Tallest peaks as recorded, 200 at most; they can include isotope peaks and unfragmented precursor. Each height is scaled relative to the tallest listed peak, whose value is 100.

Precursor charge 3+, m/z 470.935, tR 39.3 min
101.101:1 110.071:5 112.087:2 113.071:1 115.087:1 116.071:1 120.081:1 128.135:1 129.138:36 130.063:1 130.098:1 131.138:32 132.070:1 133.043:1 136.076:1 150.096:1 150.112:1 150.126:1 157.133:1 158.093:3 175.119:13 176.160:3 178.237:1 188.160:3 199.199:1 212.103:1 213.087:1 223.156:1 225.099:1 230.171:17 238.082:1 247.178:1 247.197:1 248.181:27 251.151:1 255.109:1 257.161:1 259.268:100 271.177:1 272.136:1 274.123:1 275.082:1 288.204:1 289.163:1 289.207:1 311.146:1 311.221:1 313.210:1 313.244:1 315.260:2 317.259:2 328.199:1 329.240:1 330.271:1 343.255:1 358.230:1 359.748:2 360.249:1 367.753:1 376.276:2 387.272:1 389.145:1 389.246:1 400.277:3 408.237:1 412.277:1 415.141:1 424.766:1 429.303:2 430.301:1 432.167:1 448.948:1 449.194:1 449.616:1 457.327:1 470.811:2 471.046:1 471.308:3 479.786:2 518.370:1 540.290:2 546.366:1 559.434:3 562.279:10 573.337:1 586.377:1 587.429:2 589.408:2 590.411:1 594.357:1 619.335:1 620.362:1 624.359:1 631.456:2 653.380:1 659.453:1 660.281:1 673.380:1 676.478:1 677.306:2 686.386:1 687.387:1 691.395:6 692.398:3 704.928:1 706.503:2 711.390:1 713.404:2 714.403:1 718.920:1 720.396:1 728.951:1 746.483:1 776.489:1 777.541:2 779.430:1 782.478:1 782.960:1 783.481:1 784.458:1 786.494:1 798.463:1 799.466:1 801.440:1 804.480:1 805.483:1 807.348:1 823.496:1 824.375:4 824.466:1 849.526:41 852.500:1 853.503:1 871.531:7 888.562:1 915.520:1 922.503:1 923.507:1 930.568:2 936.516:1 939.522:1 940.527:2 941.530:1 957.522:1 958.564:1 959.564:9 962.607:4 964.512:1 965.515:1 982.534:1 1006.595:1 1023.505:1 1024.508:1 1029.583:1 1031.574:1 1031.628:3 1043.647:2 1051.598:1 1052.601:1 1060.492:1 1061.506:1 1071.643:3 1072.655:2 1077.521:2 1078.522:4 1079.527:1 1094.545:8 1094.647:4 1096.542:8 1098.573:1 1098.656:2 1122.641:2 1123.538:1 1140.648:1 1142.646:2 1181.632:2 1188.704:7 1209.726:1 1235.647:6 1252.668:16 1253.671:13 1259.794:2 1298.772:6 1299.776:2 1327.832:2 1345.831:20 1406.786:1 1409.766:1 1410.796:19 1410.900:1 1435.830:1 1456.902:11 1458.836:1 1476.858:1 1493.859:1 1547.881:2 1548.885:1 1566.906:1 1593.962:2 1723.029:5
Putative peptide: [TMT6plex]-K[TMT6plex]FDIC[Carbamidomethyl]NR
Probability: 0.99
Formula: C56[13C]8H105N15[15N]2O16S
Backbone bonds with an ion: 6 of 6
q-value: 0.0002
Measured neutral mass: 1409.783 Da
Fragment ions:
- 112.087: imm R-NH3
- 120.081: imm F
- 128.135: tag reporter
- 129.138: tag reporter
- 131.138: tag reporter
- 133.043: imm C(cam)
- 158.093: y(1)-NH3
- 175.119: y(1)
- 225.099: y(3) 2+
- 230.171: tag ion
- 272.136: y(2)-NH3
- 289.163: y(2)
- 367.753: b(2) 2+
- 432.167: y(3)-NH3
- 449.194: y(3)
- 559.434: a(1)
- 562.279: y(4)
- 587.429: b(1)
- 660.281: y(5)-NH3
- 677.306: y(5)
- 706.503: a(2)
- 807.348: y(6)-NH3
- 824.375: y(6)
- 849.526: b(3)
- 962.607: b(4)
- 1094.647: a(5)
- 1122.641: b(5)
- 1410.796: parent

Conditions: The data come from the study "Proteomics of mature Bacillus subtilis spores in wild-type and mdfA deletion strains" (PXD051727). This sample is of Bacillus subtilis PY79 origin. Conditions of this sample: strain: PY79; material: mature spores; extract: high pH reversed-phase peptide fraction; fraction: 7. The sample was digested using trypsin. The mass spectrometer was Orbitrap Fusion.